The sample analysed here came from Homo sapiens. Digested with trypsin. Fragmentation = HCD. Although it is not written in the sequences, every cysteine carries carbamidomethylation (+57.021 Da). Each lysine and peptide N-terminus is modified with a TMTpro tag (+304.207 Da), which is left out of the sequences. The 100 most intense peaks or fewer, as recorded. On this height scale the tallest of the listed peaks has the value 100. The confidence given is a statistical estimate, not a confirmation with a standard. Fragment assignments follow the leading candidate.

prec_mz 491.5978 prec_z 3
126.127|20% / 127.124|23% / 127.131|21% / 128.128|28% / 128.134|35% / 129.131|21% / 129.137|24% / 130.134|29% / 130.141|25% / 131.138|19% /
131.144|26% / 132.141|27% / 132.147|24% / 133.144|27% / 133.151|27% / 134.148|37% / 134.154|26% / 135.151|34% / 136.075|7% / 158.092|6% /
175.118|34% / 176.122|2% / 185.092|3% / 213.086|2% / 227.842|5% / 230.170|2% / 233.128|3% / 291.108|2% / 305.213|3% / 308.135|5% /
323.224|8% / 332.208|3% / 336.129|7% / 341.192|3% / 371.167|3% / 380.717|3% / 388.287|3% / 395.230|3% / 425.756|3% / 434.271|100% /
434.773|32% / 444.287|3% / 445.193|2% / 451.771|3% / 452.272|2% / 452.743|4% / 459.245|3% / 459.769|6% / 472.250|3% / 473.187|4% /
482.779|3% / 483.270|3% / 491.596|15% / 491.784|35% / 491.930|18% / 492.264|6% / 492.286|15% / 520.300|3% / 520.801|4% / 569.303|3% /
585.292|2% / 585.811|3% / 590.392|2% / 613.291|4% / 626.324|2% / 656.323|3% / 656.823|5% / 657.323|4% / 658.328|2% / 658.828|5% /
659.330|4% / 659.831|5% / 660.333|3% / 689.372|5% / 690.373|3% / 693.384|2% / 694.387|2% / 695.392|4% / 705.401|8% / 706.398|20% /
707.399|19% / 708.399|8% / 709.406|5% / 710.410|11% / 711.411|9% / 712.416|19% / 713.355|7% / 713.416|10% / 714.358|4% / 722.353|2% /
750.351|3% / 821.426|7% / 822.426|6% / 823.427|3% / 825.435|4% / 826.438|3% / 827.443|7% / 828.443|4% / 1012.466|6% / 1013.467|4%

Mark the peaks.
mz,ion
175.118,y_1 +R
472.250,y_4 +PAE
569.303,y_5 +P
626.324,y_6 +G
713.355,y_7 +S
1012.466,y_10 +PSD
380.717,b_4(2+)
452.743,b_6(2+) +SG
158.092,y_1-NH3
491.596,precursor(3+)
305.213,tag ion
126.127,tag reporter
127.124,tag reporter
127.131,tag reporter
128.128,tag reporter
128.134,tag reporter
129.131,tag reporter
129.137,tag reporter
130.134,tag reporter
130.141,tag reporter
131.138,tag reporter
131.144,tag reporter
132.141,tag reporter
132.147,tag reporter
133.144,tag reporter
133.151,tag reporter
134.148,tag reporter
134.154,tag reporter
135.151,tag reporter
176.122,y_1 iso1
491.930,precursor(3+) iso1
492.264,precursor(3+) iso2
714.358,y_7 iso1
1013.467,y_10 iso1

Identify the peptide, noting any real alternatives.
1. RPSDSGPPAER [high]

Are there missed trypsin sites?
None were missed.

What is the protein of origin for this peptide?
Rhotekin (RTKN, Q9BST9), residues 104 to 114.